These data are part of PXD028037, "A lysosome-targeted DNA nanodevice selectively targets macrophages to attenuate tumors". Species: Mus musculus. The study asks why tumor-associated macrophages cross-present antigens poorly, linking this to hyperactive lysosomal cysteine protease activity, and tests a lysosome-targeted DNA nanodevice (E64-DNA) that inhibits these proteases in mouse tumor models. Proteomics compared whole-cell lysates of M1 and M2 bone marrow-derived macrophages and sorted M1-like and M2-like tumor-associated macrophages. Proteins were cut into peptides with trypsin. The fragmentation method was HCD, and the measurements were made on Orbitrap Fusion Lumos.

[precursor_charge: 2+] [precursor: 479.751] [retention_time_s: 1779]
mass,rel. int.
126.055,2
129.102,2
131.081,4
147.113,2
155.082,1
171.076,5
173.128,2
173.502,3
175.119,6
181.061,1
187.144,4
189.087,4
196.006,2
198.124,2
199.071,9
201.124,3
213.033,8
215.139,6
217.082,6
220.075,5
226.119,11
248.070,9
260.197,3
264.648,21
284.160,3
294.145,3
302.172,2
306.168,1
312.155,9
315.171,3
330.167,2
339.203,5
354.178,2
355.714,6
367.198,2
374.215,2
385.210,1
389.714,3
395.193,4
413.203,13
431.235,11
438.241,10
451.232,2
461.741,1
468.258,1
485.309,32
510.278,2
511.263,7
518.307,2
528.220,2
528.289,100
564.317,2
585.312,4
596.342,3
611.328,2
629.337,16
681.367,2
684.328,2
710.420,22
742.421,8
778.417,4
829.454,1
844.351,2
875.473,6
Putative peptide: ESLTPGAQR [near certain]
Formula: C39H67N13O15; Explained intensity: 60%; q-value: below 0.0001; From protein: Hexokinase-3 (Hk3, Q3TRM8); Organism: Mus musculus; Measured neutral mass: 957.487 Da; Residues the ladder does not order: A7-Q8
Peak identities: 175.119 (y1); 374.215 (y3); 431.235 (y4); 528.289 (y5); 264.648 (y5++); 629.337 (y6); 315.171 (y6++); 742.421 (y7); 829.454 (y8); 217.082 (b2); 330.167 (b3); 511.263 (y5-NH3); 611.328 (y6-H2O); 306.168 (y6-H2O++); 199.071 (b2-H2O); 312.155 (b3-H2O); 413.203 (b4-H2O); 189.087 (a2); 302.172 (a3); 155.082 (int(PG)); 173.128 (int(SL-CO)); 187.144 (int(LT-CO)); 201.124 (int(SL)); 215.139 (int(LT)); 226.119 (int(PGA)); 354.178 (int(PGAQ))
Apparently also in the isolation window: MDSTEPPYSQKR/3 at m/z 480.23, with 518.307 (y4); 681.367 (y5); 778.417 (y6); 875.473 (y7)